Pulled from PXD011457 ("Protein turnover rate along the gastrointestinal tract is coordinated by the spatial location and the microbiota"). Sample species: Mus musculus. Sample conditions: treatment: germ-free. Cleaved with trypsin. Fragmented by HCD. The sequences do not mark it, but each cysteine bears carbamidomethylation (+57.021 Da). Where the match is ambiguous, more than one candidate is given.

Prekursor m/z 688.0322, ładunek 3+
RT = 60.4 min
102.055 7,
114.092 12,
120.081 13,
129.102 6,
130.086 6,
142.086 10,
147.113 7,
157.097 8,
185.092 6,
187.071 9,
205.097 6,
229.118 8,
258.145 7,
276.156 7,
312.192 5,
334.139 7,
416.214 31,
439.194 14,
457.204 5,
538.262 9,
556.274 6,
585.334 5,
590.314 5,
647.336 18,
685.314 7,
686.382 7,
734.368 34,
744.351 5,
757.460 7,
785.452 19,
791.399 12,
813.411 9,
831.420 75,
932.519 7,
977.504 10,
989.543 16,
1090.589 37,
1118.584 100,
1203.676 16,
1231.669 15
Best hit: [Acetyl]-VSVTRTVFGELPSGGGTVEK (99%)
Modified residues: acetylation on the N-terminus | Precursor error: +0.3 ppm | Intensity explained: 88% | Bonds covered: 14 of 19 | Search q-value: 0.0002 | Source protein: Galactose mutarotase (Galm, Q8K157) | Protein positions: 2-21 | Organism: Mus musculus | Observed mass: 2061.075 Da | Residues the ladder does not order: V3-R5, G15-V18
Marked peaks:
mz,ion
102.055,immonium E
114.092,a_1
120.081,immonium F
129.102,y_1-H2O
130.086,y_1-NH3
142.086,b_1
147.113,y_1
157.097,int(PS-CO)
185.092,int(PS)
187.071,int(GE)
205.097,int(FG)
229.118,b_2
258.145,y_2-H2O
276.156,y_2
334.139,int(FGE)
416.214,y_9++
457.204,int(PSGGGT)
585.334,b_5
590.314,y_6
647.336,y_7
686.382,b_6
734.368,y_8
757.460,a_7
785.452,b_7
813.411,y_9-H2O
831.420,y_9
932.519,b_8
989.543,b_9
1090.589,a_10
1118.584,b_10
1203.676,a_11
1231.669,b_11